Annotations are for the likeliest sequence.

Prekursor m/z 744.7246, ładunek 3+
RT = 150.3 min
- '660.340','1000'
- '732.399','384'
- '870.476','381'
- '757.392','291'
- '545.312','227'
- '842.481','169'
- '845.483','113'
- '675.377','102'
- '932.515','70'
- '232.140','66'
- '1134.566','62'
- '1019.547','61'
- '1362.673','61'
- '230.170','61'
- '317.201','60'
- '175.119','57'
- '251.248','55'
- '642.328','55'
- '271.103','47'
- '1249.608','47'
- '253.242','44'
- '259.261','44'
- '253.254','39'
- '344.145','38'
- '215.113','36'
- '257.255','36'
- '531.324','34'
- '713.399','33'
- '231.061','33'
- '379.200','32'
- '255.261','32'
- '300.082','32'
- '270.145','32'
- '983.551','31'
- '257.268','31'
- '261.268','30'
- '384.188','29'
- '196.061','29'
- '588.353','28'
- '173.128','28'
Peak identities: 175.119 [y1] | 232.140 [y2] | 531.324 [y5] | 675.377 [y7] | 732.399 [y8] | 845.483 [y9] | 932.515 [y10] | 1019.547 [y11] | 1134.566 [y12] | 1249.608 [y13] | 1362.673 [y14] | 317.201 [b1] | 545.312 [b3] | 660.340 [b4] | 757.392 [b5] | 870.476 [b6] | 983.551 [b7] | 215.113 [y2-NH3] | 642.328 [b4-H2O] | 842.481 [a6] | 231.061 [int. DD] | 344.145 [int. LDD] | 230.170 [intact tag]
Hits:
1. (+229.16)-SLDDPIIDDSSLGGSSLVGR (confidence 99%)
Molecular formula: C91[13C]4H159N24[15N]O36 | Error: +1.6 ppm | Backbone bonds with an ion: 15 of 19 | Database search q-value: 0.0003 | Protein: Obscurin-RhoGEF (MGAL_10B050380, A0A8B6D3Z8)

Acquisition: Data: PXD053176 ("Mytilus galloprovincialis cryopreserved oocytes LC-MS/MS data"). Species: Mytilus galloprovincialis. Protein extraction, acetone precipitation, TCEP reduction, iodoacetamide alkylation, trypsin digestion, TMT10plex labelling, multiplexing and pre-fractionation into 8 fractions; LC-ESI-MS/MS on an LTQ Orbitrap Elite. Sample conditions: material: oocytes; multiplexed conditions: seawater control, DMSO 1.5 M, ethylene glycol 1.5 M, each cryoprotectant with flash freezing or monitored slow freezing; fraction: 3. Proteins were digested with trypsin. Spectra were acquired on LTQ Orbitrap Elite.